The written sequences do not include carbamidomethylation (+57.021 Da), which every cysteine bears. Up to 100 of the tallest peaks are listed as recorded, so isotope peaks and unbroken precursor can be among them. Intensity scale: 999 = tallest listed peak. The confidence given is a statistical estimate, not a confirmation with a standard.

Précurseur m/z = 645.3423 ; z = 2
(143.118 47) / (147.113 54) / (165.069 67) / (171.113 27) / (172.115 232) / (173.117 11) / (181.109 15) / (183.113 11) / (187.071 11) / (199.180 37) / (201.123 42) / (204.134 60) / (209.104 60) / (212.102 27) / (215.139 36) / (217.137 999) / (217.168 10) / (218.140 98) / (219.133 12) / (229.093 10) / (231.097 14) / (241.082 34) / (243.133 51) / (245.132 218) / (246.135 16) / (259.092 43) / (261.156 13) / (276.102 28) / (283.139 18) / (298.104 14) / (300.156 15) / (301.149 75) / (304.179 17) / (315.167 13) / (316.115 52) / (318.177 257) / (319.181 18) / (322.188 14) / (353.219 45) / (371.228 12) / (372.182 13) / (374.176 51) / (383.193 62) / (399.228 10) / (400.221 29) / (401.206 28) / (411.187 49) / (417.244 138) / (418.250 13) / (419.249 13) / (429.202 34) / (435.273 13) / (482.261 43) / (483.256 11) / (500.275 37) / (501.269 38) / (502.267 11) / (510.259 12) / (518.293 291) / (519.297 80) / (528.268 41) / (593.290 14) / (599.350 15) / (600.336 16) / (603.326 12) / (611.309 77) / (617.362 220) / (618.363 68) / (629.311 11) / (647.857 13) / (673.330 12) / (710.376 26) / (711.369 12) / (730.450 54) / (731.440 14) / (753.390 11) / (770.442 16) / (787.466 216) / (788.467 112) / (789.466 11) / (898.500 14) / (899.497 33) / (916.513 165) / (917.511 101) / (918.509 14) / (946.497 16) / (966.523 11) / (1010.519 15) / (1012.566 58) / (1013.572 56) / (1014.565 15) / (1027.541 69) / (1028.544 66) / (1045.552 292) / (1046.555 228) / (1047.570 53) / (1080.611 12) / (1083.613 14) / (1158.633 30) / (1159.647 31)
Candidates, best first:
1) MIEEGLVTVNGK (prob. 0.99)
Mods: none; Theoretical neutral mass: 1288.6697 Da; Error: +0.3 ppm; Explained intensity: 75%; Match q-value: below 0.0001; Species: Bdellovibrio bacteriovorus; Neutral mass: 1288.670 Da; Order not shown by the fragments: none
Fragment matches: 217.137: a2, 1045.552: y10, 518.293: y5, 318.177: y3, 1046.555: y10 M+1, 617.362: y6, 245.132: b2, 787.466: y8, 916.513: y9, 417.244: y4, 788.467: y8 M+1, 917.511: y9 M+1, 218.140: a2 M+1, 519.297: y5 M+1, 301.149: y3-NH3, 1027.541: y10-H2O, 618.363: y6 M+1, 1028.544: y10-H2O M+1, 204.134: y2, 147.113: y1, 730.450: y7, 316.115: int EEG, 243.133: int IE, 374.176: b3, 143.118: int GL-CO, 259.092: int EE, 201.123: int VT, 501.269: y5-NH3, 215.139: int IE-CO, 241.082: int EE-H2O, 1158.633: y11, 400.221: y4-NH3, 171.113: int GL, 319.181: y3 M+1, 246.135: b2 M+1, 600.336: y6-NH3, 770.442: y8-NH3, 300.156: int EGL, 599.350: y6-H2O, 298.104: int EEG-H2O, 898.500: y9-H2O, 231.097: int EE-CO, 918.509: y9 M+2, 315.167: int TVN, 418.250: y4 M+1, 371.228: int GLVT, 673.330: b6, 183.113: int VT-H2O, 789.466: y8 M+2, 187.071: int EG

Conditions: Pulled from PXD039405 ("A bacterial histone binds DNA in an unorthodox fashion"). Peptides were generated by digestion with trypsin. Fragmented by HCD.